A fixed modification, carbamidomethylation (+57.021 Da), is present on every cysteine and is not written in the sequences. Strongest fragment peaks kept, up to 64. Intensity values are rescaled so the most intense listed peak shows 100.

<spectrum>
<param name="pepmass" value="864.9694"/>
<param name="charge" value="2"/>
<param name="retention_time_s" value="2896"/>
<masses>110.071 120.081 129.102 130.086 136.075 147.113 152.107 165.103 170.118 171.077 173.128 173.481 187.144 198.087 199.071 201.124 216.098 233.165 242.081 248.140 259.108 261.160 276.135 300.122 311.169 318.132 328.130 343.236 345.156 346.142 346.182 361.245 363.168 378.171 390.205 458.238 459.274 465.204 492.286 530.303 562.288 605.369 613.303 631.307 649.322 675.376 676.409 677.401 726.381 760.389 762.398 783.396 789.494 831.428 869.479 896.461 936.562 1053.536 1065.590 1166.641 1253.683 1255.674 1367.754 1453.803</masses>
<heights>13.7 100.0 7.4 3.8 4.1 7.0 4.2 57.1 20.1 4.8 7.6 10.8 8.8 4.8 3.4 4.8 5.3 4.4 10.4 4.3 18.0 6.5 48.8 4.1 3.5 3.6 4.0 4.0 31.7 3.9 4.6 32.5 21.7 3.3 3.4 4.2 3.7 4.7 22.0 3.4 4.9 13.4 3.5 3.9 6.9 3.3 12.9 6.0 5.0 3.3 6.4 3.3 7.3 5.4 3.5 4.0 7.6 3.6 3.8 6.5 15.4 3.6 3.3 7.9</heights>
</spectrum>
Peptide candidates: {"FQSISTEFLALMK[hydroxyisobutyryl]K": 0.90}
Mods: hydroxyisobutyrylation on K13
Calculated monoisotopic mass: 1727.9168 Da
Precursor error: +4.3 ppm
Backbone bonds with an ion: 12 of 13
Measured neutral mass: 1727.924 Da
Annotated peaks: 147.113 (y1), 361.245 (y2), 492.286 (y3), 605.369 (y4), 676.409 (y5), 789.494 (y6), 936.562 (y7), 1065.590 (y8), 1166.641 (y9), 1253.683 (y10), 1453.803 (y12), 276.135 (b2), 363.168 (b3), 1053.536 (b9), 129.102 (y1-18), 130.086 (y1-17), 343.236 (y2-18), 675.376 (y11-17^2), 259.108 (b2-17), 345.156 (b3-18), 346.142 (b3-17), 458.238 (b4-18), 783.396 (b13-17^2), 248.140 (a2), 173.128 (int(SI-28)), 198.087 (int(QS-18)), 201.124 (int(SI)), 216.098 (int(QS)), 233.165 (int(FL-28)), 261.160 (int(FL)), 300.122 (int(STE-18)), 318.132 (int(STE)), 346.182 (int(MK[hydroxyisobutyryl])), 390.205 (int(EFL)), 530.303 (int(ALMK[hydroxyisobutyryl])), 120.081 (F immonium)

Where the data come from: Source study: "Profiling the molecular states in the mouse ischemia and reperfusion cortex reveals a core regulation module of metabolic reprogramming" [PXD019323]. In terms of species, the sample is from Mus musculus. Proteolysis was carried out with trypsin. The peptide ions were fragmented by HCD; the mass spectrometer was Q Exactive Plus.